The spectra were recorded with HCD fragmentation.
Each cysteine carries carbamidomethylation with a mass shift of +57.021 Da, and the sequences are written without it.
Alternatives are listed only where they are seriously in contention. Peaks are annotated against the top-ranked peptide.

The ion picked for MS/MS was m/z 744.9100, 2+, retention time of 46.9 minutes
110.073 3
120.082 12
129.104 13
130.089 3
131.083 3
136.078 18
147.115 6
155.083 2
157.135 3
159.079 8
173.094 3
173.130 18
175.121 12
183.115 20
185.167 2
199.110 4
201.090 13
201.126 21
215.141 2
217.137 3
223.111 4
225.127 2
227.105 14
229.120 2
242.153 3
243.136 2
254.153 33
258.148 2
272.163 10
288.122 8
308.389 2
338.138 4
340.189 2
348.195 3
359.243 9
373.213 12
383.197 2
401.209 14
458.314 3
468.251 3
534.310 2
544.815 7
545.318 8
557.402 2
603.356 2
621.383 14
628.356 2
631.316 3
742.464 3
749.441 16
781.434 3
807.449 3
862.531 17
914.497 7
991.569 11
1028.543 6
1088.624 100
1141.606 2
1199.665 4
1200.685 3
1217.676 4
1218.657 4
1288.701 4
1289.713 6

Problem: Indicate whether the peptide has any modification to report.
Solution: None.

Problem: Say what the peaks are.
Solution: 175.121 y1; 359.243 y3; 458.314 y4; 621.383 y5; 749.441 y6; 862.531 y7; 991.569 y8; 1088.624 y9; 544.815 y9²⁺; 1217.676 y10; 1288.701 y11; 201.126 b2; 272.163 b3; 401.209 b4; 1199.665 y10-H2O; 183.115 b2-H2O; 254.153 b3-H2O; 383.197 b4-H2O; 173.130 a2; 373.213 a4; 131.083 SA-CO internal; 159.079 SA internal; 173.094 AE-CO internal; 199.110 EP-CO internal; 201.090 AE internal; 215.141 EL-CO internal; 225.127 EL-H2O internal; 227.105 EP internal; 242.153 LQ internal; 243.136 EL internal; 288.122 SAE internal; 340.189 PEL internal; 468.251 PELQ internal; 631.316 PELQY internal; 136.078 immonium Y; 545.318 y9²⁺ 13C

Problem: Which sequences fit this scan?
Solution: LSAEPELQYVALR
Match confidence: 0.99